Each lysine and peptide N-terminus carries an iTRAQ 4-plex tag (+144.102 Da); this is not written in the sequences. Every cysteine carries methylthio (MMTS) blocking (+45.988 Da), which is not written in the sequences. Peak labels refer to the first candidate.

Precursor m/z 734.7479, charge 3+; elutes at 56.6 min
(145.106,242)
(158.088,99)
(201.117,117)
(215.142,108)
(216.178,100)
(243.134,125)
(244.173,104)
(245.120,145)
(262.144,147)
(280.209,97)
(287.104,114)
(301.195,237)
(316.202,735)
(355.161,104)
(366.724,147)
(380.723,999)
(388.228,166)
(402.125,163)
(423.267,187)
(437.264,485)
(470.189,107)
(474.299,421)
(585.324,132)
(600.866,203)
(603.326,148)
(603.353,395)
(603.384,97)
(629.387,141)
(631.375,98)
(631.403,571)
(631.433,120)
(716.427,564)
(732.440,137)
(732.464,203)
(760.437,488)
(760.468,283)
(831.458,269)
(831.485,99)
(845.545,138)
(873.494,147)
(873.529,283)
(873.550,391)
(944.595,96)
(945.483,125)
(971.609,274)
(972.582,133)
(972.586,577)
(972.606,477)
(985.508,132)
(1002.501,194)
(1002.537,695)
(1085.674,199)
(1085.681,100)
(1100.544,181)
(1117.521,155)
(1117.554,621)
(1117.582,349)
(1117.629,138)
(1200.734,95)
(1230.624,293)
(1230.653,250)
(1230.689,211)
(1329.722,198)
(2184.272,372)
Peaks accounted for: 380.723 -> b4++ | 316.202 -> b3++ | 1002.537 -> y9 | 1117.554 -> y10 | 631.403 -> b3 | 716.427 -> y6 | 760.437 -> b4 | 437.264 -> b5++ | 972.606 -> b6 | 474.299 -> y4 | 603.353 -> y5 | 1230.624 -> y11 | 873.529 -> b5 | 831.458 -> y7 | 600.866 -> b8++ | 1329.722 -> y12 | 1100.544 -> y10-NH3 | 402.125 -> DGND internal | 245.120 -> y2-NH3 | 585.324 -> y5-H2O | 985.508 -> y9-NH3 | 243.134 -> EI internal | 945.483 -> y8 | 1085.681 -> b7
Leading candidate: VKDEIVLDGNDIELVSR 99%
Elemental formula: C90[13C]6H164N24[15N]2O32 | Error: +3.3 ppm | Bonds covered: 11 of 16 | Stretches of unproven order: V1-D3, L14-R17

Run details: Sample from Arabidopsis thaliana. The sample: material: root; fraction: SCX fraction 48. The digestion used trypsin. Instrument used: TripleTOF 5600.